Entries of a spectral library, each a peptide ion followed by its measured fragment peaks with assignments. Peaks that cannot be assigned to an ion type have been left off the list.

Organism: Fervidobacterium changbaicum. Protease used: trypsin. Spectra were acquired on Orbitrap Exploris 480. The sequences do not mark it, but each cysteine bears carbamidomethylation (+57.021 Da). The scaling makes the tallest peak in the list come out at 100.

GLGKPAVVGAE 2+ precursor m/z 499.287
130.050[21%] y1-H2O; 143.118[50%] a2;
148.060[100%] y1; 171.113[13%] b2;
219.098[26%] y2; 228.134[12%] b3;
254.150[16%] b6-NH3(2+); 268.166[20%] PAV internal;
327.202[6%] AVVG internal; 390.246[7%] b9(2+);
545.288[7%] y6; 623.384[34%] b7;
722.461[9%] b8; 779.477[18%] b9;
827.462[8%] y9
ID confidence: near certain